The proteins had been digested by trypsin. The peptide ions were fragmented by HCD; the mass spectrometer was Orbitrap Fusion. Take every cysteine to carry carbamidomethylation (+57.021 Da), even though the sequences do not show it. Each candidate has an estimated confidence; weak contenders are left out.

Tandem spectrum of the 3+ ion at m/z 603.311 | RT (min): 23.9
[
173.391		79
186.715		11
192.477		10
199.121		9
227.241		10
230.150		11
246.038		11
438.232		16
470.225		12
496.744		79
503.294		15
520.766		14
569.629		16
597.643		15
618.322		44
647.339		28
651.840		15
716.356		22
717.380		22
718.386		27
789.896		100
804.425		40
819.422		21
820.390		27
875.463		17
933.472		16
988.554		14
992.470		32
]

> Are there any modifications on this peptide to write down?
No, none to report.

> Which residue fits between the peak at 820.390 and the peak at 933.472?
Here the gap is 113.082, a match for leucine or isoleucine (L/I) with its residue mass of 113.084.

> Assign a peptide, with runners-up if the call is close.
TKFEQGELASVDAERK
Confidence: almost certain, 99%

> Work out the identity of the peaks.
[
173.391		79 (?)
186.715		11 (?)
192.477		10 (?)
199.121		9 (?)
227.241		10 (?)
230.150		11 (b2)
246.038		11 (?)
438.232		16 (y8^2)
470.225		12 (?)
496.744		79 (?)
503.294		15 (y4)
520.766		14 (?)
569.629		16 (y15^3)
597.643		15 (prec-NH3^3)
618.322		44 (y5)
647.339		28 (?)
651.840		15 (y12^2)
716.356		22 (y13^2)
717.380		22 (y6)
718.386		27 (?)
789.896		100 (y14^2)
804.425		40 (y7)
819.422		21 (?)
820.390		27 (b7)
875.463		17 (y8)
933.472		16 (b8)
988.554		14 (y9)
992.470		32 (?)
]